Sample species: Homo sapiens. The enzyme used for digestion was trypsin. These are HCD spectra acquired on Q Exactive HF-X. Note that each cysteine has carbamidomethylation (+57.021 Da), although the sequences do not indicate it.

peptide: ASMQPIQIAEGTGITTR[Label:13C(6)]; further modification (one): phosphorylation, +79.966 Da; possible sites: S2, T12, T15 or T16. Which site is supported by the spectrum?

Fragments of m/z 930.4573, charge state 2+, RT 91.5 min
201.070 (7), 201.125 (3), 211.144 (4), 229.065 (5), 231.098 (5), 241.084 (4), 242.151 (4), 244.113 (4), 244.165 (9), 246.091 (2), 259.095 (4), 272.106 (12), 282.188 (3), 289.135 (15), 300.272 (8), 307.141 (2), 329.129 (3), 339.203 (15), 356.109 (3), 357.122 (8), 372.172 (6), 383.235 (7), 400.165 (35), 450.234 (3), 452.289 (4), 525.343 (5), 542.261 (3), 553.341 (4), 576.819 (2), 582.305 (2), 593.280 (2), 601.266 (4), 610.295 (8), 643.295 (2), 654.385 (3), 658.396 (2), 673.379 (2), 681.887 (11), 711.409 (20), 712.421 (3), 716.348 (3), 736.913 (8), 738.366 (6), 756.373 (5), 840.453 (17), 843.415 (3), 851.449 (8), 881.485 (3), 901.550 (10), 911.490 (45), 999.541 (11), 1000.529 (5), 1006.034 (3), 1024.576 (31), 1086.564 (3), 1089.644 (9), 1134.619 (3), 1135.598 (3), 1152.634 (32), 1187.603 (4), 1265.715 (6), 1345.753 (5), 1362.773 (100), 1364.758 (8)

The modification lies on S2, hence AS[Phospho]MQPIQIAEGTGITTR[Label:13C(6)]. ion(s): y9 at 911.490, y11 at 1152.634 and y13 at 1362.773 | fits: S2 | does not fit: T12. y9 at 911.490, y11 at 1152.634 and y13 at 1362.773 can be matched with the modification on S2, but not with it on T15. Placement on S2 fits y9 at 911.490, y11 at 1152.634 and y13 at 1362.773; placement on T16 does not.

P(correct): 0.99
What each peak is:
y13: 1362.773
y9: 911.490
b4-98: 400.165
y11: 1152.634
y10: 1024.576
y7: 711.409
y8: 840.453
internal QPI: 339.203
b3-98: 272.106
y13^2+: 681.887
b8-98: 851.449
b6-98: 610.295
y14-18^2+: 736.913
y3: 383.235
b7-98: 738.366
y12: 1265.715
y13-17: 1345.753
internal PIQI: 452.289
y5: 553.341
internal PI: 211.144
internal IQ: 242.151
y11-18: 1134.619
y2: 282.188
y11-17: 1135.598
y6: 654.385
y13-17^2+: 673.379
y11^2+: 576.819